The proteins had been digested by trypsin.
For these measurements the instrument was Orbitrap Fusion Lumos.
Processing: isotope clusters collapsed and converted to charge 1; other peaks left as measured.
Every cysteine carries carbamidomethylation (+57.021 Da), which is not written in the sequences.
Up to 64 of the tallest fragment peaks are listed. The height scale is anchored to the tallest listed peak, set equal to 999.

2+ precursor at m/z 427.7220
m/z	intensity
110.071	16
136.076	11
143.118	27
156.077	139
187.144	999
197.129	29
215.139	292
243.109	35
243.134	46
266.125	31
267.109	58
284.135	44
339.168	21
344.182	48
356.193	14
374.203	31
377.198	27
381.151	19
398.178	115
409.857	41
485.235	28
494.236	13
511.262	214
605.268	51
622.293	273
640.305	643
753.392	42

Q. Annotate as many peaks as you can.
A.
156.077  y_1
284.135  y_2
398.178  y_3
511.262  y_4
640.305  y_5
753.392  y_6
377.198  y_6^2
215.139  b_2
344.182  b_3
266.125  y_2-18
267.109  y_2-17
381.151  y_3-17
494.236  y_4-17
622.293  y_5-18
197.129  b_2-18
187.144  a_2
243.109  int(NQ)
243.134  int(LE)
356.193  int(LNQ)
485.235  int(ELNQ)
110.071  imm H

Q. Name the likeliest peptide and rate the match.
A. TLELNQH (prob. 99%)

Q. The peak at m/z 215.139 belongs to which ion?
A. At m/z 215.139 the ion is b_2, which denotes the first 2 residues (TL), charge 1+.

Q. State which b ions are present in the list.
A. b2 and b3.

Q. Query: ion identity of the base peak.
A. Assignment for m/z 187.144: a_2, i.e. the first 2 residues (TL), charge 1+, minus CO.